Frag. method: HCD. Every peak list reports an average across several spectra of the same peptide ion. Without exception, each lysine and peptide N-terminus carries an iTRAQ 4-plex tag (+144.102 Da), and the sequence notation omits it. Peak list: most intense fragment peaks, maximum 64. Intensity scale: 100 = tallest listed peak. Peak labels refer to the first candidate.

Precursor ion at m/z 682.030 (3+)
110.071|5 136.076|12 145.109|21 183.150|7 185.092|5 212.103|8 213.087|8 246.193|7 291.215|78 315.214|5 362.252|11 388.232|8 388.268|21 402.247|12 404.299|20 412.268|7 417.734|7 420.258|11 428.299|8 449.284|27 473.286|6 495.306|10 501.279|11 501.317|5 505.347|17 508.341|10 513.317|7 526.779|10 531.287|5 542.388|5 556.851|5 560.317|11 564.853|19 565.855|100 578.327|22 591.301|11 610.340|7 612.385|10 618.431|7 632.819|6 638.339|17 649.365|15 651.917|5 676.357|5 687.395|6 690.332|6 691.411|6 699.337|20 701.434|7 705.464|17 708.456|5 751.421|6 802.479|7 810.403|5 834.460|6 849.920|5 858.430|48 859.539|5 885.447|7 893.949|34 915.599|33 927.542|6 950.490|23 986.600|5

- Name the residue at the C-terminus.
  Lysine, K.

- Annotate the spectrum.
  291.215 (y1 +K), 420.258 (y2 +E), 649.365 (y4 +TQ), 858.430 (y12²⁺), 893.949 (y13²⁺ +A), 687.395 (b5), 834.460 (b6 +F), 402.247 (y2-H2O), 531.287 (y3-NH3), 849.920 (y12-NH3²⁺), 560.317 (b8-H2O²⁺), 676.357 (p-NH3³⁺), 145.109 (whole tag)

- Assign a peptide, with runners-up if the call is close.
  IAPFNFFREETQEK - 0.99

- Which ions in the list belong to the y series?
  y1, y2, y4, y12 and y13.

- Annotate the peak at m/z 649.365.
  The peak at m/z 649.365 is the ion y4, which here means the last 4 residues (TQEK), charge 1+.

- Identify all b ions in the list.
  b5 and b6.